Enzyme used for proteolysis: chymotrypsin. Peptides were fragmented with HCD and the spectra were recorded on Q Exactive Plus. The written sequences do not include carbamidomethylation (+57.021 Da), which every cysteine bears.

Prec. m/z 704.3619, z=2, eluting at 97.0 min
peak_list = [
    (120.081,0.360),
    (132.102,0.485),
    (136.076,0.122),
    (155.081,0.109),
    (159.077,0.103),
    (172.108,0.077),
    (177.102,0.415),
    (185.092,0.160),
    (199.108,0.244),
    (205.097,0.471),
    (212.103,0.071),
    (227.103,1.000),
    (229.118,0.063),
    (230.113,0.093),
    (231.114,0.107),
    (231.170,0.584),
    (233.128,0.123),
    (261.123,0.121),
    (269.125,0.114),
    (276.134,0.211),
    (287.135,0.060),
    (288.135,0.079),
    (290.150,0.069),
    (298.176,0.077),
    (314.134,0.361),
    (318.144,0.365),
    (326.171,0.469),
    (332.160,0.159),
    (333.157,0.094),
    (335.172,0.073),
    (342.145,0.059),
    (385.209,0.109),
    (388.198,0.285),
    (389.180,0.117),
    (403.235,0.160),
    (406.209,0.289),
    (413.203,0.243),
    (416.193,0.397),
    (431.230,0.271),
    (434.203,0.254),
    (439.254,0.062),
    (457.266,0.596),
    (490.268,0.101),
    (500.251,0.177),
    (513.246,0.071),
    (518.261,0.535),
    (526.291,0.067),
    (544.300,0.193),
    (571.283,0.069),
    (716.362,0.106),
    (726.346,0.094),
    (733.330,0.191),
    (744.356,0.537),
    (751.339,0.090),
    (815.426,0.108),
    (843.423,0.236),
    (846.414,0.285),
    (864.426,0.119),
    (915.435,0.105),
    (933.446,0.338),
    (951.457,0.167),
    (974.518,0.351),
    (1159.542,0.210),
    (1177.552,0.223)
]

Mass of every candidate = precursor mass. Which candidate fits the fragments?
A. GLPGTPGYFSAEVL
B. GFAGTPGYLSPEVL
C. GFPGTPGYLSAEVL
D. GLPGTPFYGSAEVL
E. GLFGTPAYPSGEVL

B. Matching b and y ions: 3 for A, 13 for B, 4 for C, 3 for D and 3 for E.

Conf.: 99%
Fragment matches:
- imm(F), 120.081
- y1, 132.102
- imm(Y), 136.076
- internal-PG, 155.081
- internal-GT, 159.077
- a2, 177.102
- internal-SP, 185.092
- internal-TP, 199.108
- b2, 205.097
- internal-AGT-H2O, 212.103
- internal-PE, 227.103
- internal-EV, 229.118
- internal-AGT, 230.113
- y2, 231.170
- b3, 276.134
- internal-LSP, 298.176
- internal-SPE, 314.134
- internal-PGY, 318.144
- internal-PEV, 326.171
- b4, 333.157
- a5, 406.209
- internal-SPEV, 413.203
- b5-H2O, 416.193
- internal-PGYL, 431.230
- b5, 434.203
- y4-H2O, 439.254
- y4, 457.266
- b6-H2O, 513.246
- internal-PGYLS, 518.261
- y5-H2O, 526.291
- y5, 544.300
- b8-H2O, 733.330
- b8, 751.339
- b9-H2O, 846.414
- b9, 864.426
- b10-H2O, 933.446
- b10, 951.457
- y9, 974.518
- b12-H2O, 1159.542
- b12, 1177.552